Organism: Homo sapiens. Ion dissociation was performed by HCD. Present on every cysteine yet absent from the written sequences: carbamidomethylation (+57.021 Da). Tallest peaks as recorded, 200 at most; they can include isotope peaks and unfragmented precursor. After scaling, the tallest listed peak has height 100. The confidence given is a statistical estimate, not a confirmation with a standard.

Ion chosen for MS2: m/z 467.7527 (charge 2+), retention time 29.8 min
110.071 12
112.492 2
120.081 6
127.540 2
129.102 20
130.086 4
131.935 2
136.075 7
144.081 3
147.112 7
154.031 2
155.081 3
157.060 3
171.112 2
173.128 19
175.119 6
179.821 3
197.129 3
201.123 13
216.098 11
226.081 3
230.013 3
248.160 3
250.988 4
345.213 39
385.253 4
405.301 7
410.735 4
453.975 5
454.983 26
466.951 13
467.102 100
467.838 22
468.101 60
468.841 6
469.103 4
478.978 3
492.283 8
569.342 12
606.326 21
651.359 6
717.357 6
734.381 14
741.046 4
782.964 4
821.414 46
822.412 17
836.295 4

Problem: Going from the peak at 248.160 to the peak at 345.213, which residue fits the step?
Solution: They sit 97.053 apart, and that matches proline (P) (residue mass 97.053).

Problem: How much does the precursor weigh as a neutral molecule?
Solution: By the relation M = (m/z − 1.00728) × 2, M is 933.491 Da.

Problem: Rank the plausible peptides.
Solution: LSQNFPTK
Confidence in the match: 0.99

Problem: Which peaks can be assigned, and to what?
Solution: 147.112 is y1, 248.160 is y2, 345.213 is y3, 492.283 is y4, 606.326 is y5, 734.381 is y6, 821.414 is y7, 201.123 is b2, 129.102 is y1-H2O, 130.086 is y1-NH3, 717.357 is y6-NH3, 173.128 is a2, 216.098 is int SQ, 120.081 is imm. F, 822.412 is y7 13C

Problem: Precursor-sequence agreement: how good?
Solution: The error is -1.2 ppm relative to the theoretical m/z of 467.7533.